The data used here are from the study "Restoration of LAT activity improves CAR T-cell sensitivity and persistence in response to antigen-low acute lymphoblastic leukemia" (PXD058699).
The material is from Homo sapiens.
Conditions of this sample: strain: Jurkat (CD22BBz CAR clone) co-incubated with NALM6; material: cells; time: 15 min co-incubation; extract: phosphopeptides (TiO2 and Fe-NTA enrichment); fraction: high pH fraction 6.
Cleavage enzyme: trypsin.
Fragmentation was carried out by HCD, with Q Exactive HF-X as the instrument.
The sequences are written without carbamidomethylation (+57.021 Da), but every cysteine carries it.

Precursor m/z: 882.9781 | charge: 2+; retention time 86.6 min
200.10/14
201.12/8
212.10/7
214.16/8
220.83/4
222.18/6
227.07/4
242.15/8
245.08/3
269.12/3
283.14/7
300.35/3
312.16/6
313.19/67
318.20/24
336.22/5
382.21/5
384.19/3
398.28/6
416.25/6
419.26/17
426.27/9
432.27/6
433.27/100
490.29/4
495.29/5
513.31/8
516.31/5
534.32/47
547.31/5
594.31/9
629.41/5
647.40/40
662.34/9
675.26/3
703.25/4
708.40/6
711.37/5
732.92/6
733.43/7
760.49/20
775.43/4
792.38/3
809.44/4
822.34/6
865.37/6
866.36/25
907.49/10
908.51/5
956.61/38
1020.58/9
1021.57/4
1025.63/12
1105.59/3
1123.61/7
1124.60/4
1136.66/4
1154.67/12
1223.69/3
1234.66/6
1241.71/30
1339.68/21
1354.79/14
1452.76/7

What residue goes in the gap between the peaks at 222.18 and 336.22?
Measured gap 114.04 versus residue mass 114.04: a match to asparagine (N).

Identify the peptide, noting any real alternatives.
  IAQLSES(+79.97)PVILTPNAK(+4.03) (prob. 99%)

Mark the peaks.
| m/z | ion |
|---|---|
| 222.18 | y2 |
| 336.22 | y3 |
| 433.27 | y4 |
| 534.32 | y5 |
| 647.40 | y6 |
| 760.49 | y7 |
| 956.61 | y9 |
| 1123.61 | y10 |
| 1339.68 | y12 |
| 1452.76 | y13 |
| 313.19 | b3 |
| 426.27 | b4 |
| 416.25 | y4-NH3 |
| 516.31 | y5-H2O |
| 1025.63 | y10-H3PO4 |
| 1105.59 | y10-H2O |
| 513.31 | y10-H3PO4++ |
| 1154.67 | y11-H3PO4 |
| 1241.71 | y12-H3PO4 |
| 1354.79 | y13-H3PO4 |
| 495.29 | b5-H2O |
| 711.37 | b7-H3PO4 |
| 907.49 | b9-H3PO4 |
| 1020.58 | b10-H3PO4 |
| 398.28 | a4 |
| 200.10 | int. AQ |
| 201.12 | int. LS |
| 212.10 | int. PN |
| 214.16 | int. QL-CO |
| 242.15 | int. QL |
| 283.14 | int. PNA |
| 384.19 | int. TPNA |

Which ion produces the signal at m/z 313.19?
Peak at m/z 313.19, assigned b3: the first 3 residues (IAQ), charge 1+.

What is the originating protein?
Rho GTPase-activating protein 11A (ARHGAP11A, Q6P4F7), residues 312 to 327.

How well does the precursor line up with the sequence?
Calc. m/z 882.9759, error +2.5 ppm.